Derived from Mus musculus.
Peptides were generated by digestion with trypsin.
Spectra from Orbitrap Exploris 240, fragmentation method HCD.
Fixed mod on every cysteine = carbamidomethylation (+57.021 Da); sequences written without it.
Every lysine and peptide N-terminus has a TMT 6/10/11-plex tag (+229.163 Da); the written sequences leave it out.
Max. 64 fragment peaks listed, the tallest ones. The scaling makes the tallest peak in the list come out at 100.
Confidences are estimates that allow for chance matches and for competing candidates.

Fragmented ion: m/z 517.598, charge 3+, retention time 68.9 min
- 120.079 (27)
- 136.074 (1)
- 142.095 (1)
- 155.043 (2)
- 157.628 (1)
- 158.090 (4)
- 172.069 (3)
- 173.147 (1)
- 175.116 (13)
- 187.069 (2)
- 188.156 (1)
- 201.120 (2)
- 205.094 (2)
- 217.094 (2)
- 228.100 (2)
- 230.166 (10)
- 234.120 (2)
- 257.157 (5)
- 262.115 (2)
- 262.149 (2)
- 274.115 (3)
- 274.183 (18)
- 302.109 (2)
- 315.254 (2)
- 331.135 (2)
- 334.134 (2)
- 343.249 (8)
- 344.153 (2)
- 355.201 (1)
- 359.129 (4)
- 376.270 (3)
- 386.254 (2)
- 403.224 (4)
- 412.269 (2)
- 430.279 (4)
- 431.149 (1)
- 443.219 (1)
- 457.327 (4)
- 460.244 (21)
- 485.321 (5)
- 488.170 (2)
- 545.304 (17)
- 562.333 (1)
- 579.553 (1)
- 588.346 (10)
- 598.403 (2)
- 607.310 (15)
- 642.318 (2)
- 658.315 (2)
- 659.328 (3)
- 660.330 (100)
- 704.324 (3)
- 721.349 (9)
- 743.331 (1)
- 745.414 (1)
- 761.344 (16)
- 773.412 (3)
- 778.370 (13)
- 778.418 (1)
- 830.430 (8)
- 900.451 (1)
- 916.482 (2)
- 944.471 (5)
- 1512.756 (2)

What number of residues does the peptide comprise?
12 residues long.

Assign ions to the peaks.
{"175.116": "y1+", "274.183": "y2+", "403.224": "y3+", "460.244": "y4+", "607.310": "y5+", "721.349": "y6+", "778.370": "y7+", "343.249": "b1+", "430.279": "b2+", "545.304": "b3+", "660.330": "b4+", "773.412": "b5+", "830.430": "b6+", "944.471": "b7+", "158.090": "y1-NH3+", "257.157": "y2-NH3+", "443.219": "y4-NH3+", "704.324": "y6-NH3+", "761.344": "y7-NH3+", "412.269": "b2-H2O+", "642.318": "b4-H2O+", "315.254": "a1+", "745.414": "a5+", "916.482": "a7+", "172.069": "internal GN", "187.069": "internal GE", "205.094": "internal FG", "234.120": "internal NF-CO", "262.115": "internal NF", "334.134": "internal FGE", "120.079": "immonium F", "230.166": "cleaved tag"}

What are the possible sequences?
1. LSDDIGNFGEVR | almost certain, 99%

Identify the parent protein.
Sodium- and chloride-dependent glycine transporter 1 (Slc6a9, P28571), residues 262 to 273.

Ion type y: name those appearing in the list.
y1, y2, y3, y4, y5, y6 and y7.

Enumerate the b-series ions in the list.
b1, b2, b3, b4, b5, b6 and b7.

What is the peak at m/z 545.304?
m/z 545.304 is assigned as b3+, that is, the first 3 residues (LSD), charge 1+.